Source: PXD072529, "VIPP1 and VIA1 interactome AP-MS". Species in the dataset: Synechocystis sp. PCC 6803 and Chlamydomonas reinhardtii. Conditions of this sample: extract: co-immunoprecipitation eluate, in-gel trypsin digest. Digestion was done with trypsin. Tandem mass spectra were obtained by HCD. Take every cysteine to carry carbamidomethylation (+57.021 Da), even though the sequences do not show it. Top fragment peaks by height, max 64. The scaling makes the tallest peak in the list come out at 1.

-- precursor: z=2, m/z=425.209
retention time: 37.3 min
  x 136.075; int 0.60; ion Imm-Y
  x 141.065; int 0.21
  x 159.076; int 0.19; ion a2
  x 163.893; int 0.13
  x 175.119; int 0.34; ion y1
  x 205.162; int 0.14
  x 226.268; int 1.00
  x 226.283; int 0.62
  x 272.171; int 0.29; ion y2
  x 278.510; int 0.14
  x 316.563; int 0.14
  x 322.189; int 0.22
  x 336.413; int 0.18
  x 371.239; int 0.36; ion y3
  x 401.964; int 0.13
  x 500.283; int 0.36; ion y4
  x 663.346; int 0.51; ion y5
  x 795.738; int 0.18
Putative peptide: ADYEVPR (secure)
Monoisotopic mass: 848.4028 Da
Intensity explained: 46%
Bond coverage: 5 of 6
Protein match: NADH:flavin oxidoreductase/NADH oxidase N-terminal domain-containing protein (CHLRE_17g727300v5, A8J6R7)
Organism: Chlamydomonas reinhardtii
Neutral mass: 848.403 Da
Stretches of unproven order: A1-D2